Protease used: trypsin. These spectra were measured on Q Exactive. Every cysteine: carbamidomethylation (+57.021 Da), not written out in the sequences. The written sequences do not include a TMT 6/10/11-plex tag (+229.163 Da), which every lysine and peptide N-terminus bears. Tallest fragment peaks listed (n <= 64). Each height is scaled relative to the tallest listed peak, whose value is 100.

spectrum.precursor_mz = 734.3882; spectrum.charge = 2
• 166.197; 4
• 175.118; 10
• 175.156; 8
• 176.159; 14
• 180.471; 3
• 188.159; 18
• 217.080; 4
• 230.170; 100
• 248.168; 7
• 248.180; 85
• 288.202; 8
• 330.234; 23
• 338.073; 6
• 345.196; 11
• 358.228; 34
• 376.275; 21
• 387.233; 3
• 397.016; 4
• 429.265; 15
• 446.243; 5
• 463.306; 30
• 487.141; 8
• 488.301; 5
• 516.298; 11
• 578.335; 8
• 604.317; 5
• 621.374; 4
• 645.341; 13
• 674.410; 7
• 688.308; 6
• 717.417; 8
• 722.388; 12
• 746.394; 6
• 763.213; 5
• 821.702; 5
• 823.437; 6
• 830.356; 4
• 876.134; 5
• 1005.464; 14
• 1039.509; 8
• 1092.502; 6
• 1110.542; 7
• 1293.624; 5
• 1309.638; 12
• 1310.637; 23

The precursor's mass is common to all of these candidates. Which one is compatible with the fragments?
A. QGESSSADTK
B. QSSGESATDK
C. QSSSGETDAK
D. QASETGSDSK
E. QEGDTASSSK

D - QASETGSDSK. For the b and y ions, the match counts are 4 for A, 4 for B, 4 for C, 14 for D and 6 for E.

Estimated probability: 99%
What each peak is:
  230.170 whole tag
  358.228 b1
  463.306 y2
  330.234 a1
  376.275 y1
  429.265 b2
  1005.464 b8
  645.341 b4
  722.388 y5
  516.298 b3
  578.335 y3
  1039.509 y8
  1110.542 y9
  823.437 y6
  746.394 b5
  1092.502 b9
  488.301 a3